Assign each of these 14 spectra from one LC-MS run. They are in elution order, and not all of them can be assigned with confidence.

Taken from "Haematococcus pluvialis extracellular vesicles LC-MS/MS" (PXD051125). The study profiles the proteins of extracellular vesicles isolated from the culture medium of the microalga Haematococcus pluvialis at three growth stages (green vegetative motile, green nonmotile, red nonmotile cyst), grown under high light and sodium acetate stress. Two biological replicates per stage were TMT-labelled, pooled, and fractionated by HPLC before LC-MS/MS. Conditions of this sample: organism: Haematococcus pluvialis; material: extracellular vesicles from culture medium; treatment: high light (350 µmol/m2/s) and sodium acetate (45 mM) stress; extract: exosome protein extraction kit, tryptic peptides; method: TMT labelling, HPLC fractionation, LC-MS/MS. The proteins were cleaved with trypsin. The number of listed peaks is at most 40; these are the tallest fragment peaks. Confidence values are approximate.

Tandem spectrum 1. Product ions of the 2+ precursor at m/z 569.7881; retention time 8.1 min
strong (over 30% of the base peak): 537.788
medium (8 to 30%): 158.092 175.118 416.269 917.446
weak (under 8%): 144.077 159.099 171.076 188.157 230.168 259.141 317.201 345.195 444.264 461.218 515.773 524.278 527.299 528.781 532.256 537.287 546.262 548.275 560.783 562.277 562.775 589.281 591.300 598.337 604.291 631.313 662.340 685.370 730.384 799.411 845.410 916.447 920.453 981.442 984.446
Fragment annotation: y1-NH3 = 158.092 | y1 = 175.118 | whole tag = 230.168 | y2-NH3 = 259.141 | a1 = 317.201 | b1 = 345.195 | a2 = 416.269 | b2 = 444.264 | b3-CH4SO = 527.299 | precursor-CH4SO^2 = 537.788 | y5 = 548.275 | precursor-H2O^2 = 560.783 | b3 = 591.300 | b4-CH4SO = 598.337 | y6-CH4SO = 631.313 | b4 = 662.340 | b5-CH4SO = 685.370 | y7-CH4SO = 730.384 | b6-CH4SO = 799.411
ID: [TMT6plex]-DVM[Oxidation]ASNTR
Match confidence: 0.75
Other contenders: other, 0.25

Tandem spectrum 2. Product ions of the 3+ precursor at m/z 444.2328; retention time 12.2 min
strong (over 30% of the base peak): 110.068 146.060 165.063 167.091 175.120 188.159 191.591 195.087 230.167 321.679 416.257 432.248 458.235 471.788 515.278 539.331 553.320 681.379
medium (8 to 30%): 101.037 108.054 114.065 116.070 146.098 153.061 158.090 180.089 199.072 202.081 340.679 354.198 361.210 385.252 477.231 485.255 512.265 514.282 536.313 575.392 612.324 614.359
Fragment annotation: y1-NH3 = 158.090 | y1 = 175.120 | b1 = 361.210 | y4 = 416.257 | b2 = 432.248 | y9-NH3^2 = 477.231 | y5 = 553.320 | y6 = 681.379
ID: [TMT6plex]-MAM[Oxidation]AQHGLAR
Match confidence: 0.75
Other contenders: other, 0.25

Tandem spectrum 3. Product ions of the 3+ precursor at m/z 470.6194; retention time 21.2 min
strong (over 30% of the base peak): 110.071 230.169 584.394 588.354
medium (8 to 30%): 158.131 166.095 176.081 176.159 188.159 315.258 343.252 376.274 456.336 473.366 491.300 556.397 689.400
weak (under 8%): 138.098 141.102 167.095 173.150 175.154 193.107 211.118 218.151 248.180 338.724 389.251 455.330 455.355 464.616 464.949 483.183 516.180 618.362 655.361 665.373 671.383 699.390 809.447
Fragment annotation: imm H = 110.071 | whole tag = 230.169 | a1 = 315.258 | b1 = 343.252 | y1 = 376.274 | b2 = 456.336 | precursor-H2O^3 = 464.616 | precursor-NH3^3 = 464.949 | y2 = 491.300 | a3 = 556.397 | b3 = 584.394 | y3 = 588.354 | y4-H2O = 671.383 | y4 = 689.400
ID: [TMT6plex]-ILQHTPDK[TMT6plex]
Match confidence: 0.95
Bond coverage: 7 of 7 | Protein: Cation-transporting ATPase (HaLaN_04829, A0A699YPE5) | Order taken from the database: none

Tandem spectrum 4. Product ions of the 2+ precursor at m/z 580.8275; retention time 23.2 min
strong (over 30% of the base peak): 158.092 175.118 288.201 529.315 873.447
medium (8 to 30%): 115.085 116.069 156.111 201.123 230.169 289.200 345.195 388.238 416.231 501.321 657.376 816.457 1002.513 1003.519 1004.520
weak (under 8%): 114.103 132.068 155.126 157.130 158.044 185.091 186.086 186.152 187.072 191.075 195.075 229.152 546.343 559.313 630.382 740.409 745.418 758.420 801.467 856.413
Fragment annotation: y1-NH3 = 158.092 | y1 = 175.118 | whole tag = 230.169 | y2 = 288.201 | b1 = 345.195 | a2 = 388.238 | b2 = 416.231 | a3 = 501.321 | b3 = 529.315 | b4 = 657.376 | b5-H2O = 740.409 | y6 = 745.418 | b5 = 758.420 | y7 = 816.457 | b6-NH3 = 856.413 | b6 = 873.447
ID: [TMT6plex]-DALQTDLR
Match confidence: 0.95
Bond coverage: 7 of 7 | Protein: Thioesterase domain (HaLaN_12202, A0A699Z2V7) | Order taken from the database: none

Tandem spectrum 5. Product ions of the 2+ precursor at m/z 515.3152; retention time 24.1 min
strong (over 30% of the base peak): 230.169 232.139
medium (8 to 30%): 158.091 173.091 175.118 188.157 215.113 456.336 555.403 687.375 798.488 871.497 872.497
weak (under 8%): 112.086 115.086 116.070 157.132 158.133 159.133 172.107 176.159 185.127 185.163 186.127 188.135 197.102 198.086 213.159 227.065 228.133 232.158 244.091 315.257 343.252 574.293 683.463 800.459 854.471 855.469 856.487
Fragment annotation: imm R-NH3 = 112.086 | y1-NH3 = 158.091 | y1 = 175.118 | IV-CO internal = 185.163 | IV internal = 213.159 | y2-NH3 = 215.113 | VQ internal = 228.133 | whole tag = 230.169 | y2 = 232.139 | QD internal = 244.091 | a1 = 315.257 | b1 = 343.252 | b2 = 456.336 | b3 = 555.403 | y5 = 574.293 | b4 = 683.463 | y6 = 687.375 | b5 = 798.488
ID: [TMT6plex]-LIVQDGR
Match confidence: 0.80
Other contenders: other, 0.20

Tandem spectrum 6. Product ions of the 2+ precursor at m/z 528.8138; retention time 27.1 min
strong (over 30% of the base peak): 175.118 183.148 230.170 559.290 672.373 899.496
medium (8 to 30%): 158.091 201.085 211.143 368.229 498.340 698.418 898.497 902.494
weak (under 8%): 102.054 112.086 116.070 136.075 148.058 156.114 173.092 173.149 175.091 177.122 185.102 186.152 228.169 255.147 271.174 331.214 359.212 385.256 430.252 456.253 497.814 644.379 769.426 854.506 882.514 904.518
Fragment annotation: imm E = 102.054 | imm R-NH3 = 112.086 | y1-NH3 = 158.091 | AE-CO internal = 173.092 | y1 = 175.118 | LP-CO internal = 183.148 | AE internal = 201.085 | LP internal = 211.143 | whole tag = 230.170 | y2-NH3 = 271.174 | a1 = 331.214 | b1 = 359.212 | y3-NH3 = 368.229 | y3 = 385.256 | b2 = 430.252 | y4 = 498.340 | b3 = 559.290 | a4 = 644.379 | b4 = 672.373 | y6 = 698.418 | b5 = 769.426 | b6 = 882.514
ID: [TMT6plex]-EAELPIR
Match confidence: 0.85
Other contenders: other, 0.15
Bond coverage: 6 of 6 | Order taken from the database: none

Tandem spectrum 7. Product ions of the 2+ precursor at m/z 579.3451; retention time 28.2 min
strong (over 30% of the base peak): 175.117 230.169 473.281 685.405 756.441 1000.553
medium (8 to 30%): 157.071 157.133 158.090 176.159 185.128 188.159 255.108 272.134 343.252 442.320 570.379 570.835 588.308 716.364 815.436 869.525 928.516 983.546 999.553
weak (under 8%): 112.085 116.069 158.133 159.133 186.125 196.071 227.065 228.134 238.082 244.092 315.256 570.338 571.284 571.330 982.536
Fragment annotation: imm R-NH3 = 112.085 | AL-CO internal = 157.133 | y1-NH3 = 158.090 | y1 = 175.117 | AL internal = 185.128 | VQ internal = 228.134 | whole tag = 230.169 | QD internal = 244.092 | y2-NH3 = 272.134 | a1 = 315.256 | b1 = 343.252 | b2 = 442.320 | y4 = 473.281 | precursor-H2O^2 = 570.338 | b3 = 570.379 | precursor-NH3^2 = 570.835 | y5-NH3 = 571.284 | y5 = 588.308 | b4 = 685.405 | y6 = 716.364 | b5 = 756.441 | y7 = 815.436 | b6 = 869.525
ID: [TMT6plex]-LVQDALNR
Match confidence: 0.98
Bond coverage: 7 of 7 | Order taken from the database: none

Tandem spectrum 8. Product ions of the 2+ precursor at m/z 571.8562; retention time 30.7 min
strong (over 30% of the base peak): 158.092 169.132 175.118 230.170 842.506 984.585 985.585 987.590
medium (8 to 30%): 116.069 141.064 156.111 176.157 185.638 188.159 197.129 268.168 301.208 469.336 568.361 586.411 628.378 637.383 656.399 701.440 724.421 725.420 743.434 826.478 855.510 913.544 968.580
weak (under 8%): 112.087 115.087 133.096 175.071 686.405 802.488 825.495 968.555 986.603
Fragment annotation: imm R-NH3 = 112.087 | y1-NH3 = 158.092 | y1 = 175.118 | whole tag = 230.170 | b1 = 301.208 | a3 = 469.336 | b4 = 568.361 | y6-H2O = 628.378 | b5-H2O = 637.383 | b6-H2O = 724.421 | y8 = 842.506 | b7 = 855.510 | b8 = 968.580
ID: [TMT6plex]-APVASSILR
Match confidence: 0.60
Other contenders: other, 0.40

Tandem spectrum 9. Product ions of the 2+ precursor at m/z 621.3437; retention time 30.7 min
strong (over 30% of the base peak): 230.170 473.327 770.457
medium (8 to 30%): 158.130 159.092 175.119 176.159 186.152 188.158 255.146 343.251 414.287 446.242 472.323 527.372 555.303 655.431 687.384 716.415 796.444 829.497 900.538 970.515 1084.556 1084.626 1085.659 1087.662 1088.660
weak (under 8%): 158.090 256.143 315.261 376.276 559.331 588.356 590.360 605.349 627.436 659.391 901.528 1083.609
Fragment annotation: y1-NH3 = 158.090 | imm W = 159.092 | y1 = 175.119 | whole tag = 230.170 | y2-NH3 = 255.146 | b2 = 446.242 | y4 = 555.303 | b3 = 559.331 | a4 = 659.391 | b4 = 687.384 | y6 = 796.444 | b6 = 970.515
ID: [TMT6plex]-TDLQPWPR
Match confidence: 0.70
Other contenders: other, 0.30

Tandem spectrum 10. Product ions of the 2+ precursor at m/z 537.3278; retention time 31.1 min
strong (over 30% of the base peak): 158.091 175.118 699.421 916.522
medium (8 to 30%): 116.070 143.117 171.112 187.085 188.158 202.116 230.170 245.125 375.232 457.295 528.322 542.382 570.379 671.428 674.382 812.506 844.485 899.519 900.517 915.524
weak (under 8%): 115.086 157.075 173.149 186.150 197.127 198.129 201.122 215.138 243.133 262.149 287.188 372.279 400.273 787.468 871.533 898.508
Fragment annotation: IG-CO internal = 143.117 | y1-NH3 = 158.091 | IG internal = 171.112 | y1 = 175.118 | IS internal = 201.122 | LE-CO internal = 215.138 | whole tag = 230.170 | LE internal = 243.133 | y2-NH3 = 245.125 | y2 = 262.149 | b1 = 287.188 | a2 = 372.279 | y3 = 375.232 | b2 = 400.273 | b3 = 457.295 | precursor-H2O^2 = 528.322 | a4 = 542.382 | b4 = 570.379 | a5 = 671.428 | y6 = 674.382 | b5 = 699.421 | y7 = 787.468 | b6 = 812.506
ID: [TMT6plex]-GIGLEISR
Match confidence: 0.95
Bond coverage: 7 of 7 | Protein: Uncharacterized protein (HaLaN_26728, A0A6A0A6S8) | Order taken from the database: none

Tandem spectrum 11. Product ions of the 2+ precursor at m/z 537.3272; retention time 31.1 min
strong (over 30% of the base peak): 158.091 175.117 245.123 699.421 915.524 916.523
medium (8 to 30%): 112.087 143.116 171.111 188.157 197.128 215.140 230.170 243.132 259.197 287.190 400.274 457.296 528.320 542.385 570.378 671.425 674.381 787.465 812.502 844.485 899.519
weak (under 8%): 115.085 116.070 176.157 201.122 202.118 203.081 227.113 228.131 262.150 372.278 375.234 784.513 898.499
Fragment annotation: imm R-NH3 = 112.087 | IG-CO internal = 143.116 | y1-NH3 = 158.091 | IG internal = 171.111 | y1 = 175.117 | IS internal = 201.122 | LE-CO internal = 215.140 | whole tag = 230.170 | LE internal = 243.132 | y2-NH3 = 245.123 | a1 = 259.197 | y2 = 262.150 | b1 = 287.190 | a2 = 372.278 | y3 = 375.234 | b2 = 400.274 | b3 = 457.296 | precursor-H2O^2 = 528.320 | a4 = 542.385 | b4 = 570.378 | a5 = 671.425 | y6 = 674.381 | b5 = 699.421 | a6 = 784.513 | y7 = 787.465 | b6 = 812.502
ID: [TMT6plex]-GIGLEISR
Match confidence: 0.95
Bond coverage: 7 of 7 | Protein: Uncharacterized protein (HaLaN_26728, A0A6A0A6S8) | Order taken from the database: none

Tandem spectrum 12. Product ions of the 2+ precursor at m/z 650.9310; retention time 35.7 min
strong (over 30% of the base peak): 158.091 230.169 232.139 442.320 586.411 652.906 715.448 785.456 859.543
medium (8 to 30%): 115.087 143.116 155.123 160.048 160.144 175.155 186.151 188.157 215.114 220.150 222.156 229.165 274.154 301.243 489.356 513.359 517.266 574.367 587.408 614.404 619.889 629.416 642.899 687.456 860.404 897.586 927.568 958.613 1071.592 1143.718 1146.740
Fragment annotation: whole tag = 230.169 | b2 = 442.320 | y2 = 489.356 | b3 = 513.359 | y3 = 586.411 | b4 = 614.404 | y4 = 687.456 | b5 = 715.448 | y6 = 859.543 | y7 = 958.613
ID: [TMT6plex]-LVATTPLK[TMT6plex]
Match confidence: 0.90
Bond coverage: 6 of 7 | Protein: Uncharacterized protein (HaLaN_08124, A0A699YQJ5) | Order taken from the database: L7-K8

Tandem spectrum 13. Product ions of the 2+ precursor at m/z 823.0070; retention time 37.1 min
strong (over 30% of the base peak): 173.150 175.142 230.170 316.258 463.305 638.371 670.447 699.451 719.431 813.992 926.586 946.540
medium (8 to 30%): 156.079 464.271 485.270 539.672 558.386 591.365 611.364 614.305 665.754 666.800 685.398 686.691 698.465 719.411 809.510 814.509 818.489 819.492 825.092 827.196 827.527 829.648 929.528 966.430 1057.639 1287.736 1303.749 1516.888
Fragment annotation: whole tag = 230.170 | y2 = 463.305 | y3 = 591.365 | b5 = 699.451 | y4 = 719.431 | b6-H2O = 809.510 | precursor-H2O^2 = 813.992 | precursor-NH3^2 = 814.509 | y5 = 818.489 | b6 = 827.527 | b7 = 926.586 | y6-NH3 = 929.528 | y6 = 946.540
ID: [TMT6plex]-LGSVLQVQQSK[TMT6plex]
Match confidence: 0.55
Other contenders: other, 0.45

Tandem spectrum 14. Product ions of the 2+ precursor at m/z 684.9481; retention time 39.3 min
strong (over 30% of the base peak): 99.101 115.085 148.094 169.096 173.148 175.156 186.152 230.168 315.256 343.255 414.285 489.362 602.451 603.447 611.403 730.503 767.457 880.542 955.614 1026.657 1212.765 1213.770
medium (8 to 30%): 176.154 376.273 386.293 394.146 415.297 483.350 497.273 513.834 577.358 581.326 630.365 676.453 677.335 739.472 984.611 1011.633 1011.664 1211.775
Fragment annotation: none
ID: unassigned
Several fragments fit a peptide of similar m/z: [TMT6plex]-IAPQQLLK[TMT6plex] [z=2] - y1 = 376.273 | y2 = 489.362 | y4 = 730.503 | b5 = 767.457 | b6 = 880.542 | y6 = 955.614 | y7 = 1026.657